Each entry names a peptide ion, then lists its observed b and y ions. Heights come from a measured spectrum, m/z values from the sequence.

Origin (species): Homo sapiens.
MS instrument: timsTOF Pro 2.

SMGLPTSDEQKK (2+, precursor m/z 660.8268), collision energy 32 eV
276.10=42 "b3",
389.19=47 "b4",
486.24=12 "b5",
532.31=15 "y4",
647.34=15 "y5",
734.37=17 "y6",
835.42=21 "y7",
932.47=100 "y8",
1102.57=25 "y10",
1174.54=18 "b11"

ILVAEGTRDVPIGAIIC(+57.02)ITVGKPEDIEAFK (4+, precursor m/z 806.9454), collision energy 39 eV
326.24=50 "b3",
526.32=75 "b5",
527.80=75 "b10(2+)",
538.78=41 "y9(2+)",
576.32=98 "b11(2+)",
607.34=39 "y5",
616.83=79 "y11(2+)",
661.38=79 "b13(2+)",
667.35=80 "y12(2+)",
696.90=65 "b14(2+)",
722.37=41 "y6",
723.90=85 "y13(2+)",
803.91=100 "y14(2+)",
860.45=94 "y15(2+)",
916.99=91 "y16(2+)",
948.47=71 "y8",
952.51=91 "y17(2+)",
955.52=58 "b9",
981.02=16 "y18(2+)",
1037.57=74 "y19(2+)",
1054.59=45 "b10",
1086.09=80 "y20(2+)",
1133.58=49 "y10",
1187.68=36 "b23(2+)",
1264.73=50 "b12",
1333.70=41 "y12",
1606.81=29 "y14"

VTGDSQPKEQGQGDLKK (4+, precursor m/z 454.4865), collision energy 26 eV
388.29=97 "y3",
503.32=80 "y4",
560.34=50 "y5",
614.34=100 "y11(2+)",
721.88=39 "y13(2+)",
779.40=84 "y14(2+)",
1002.52=58 "y9",
1130.62=71 "y10",
1227.67=50 "y11"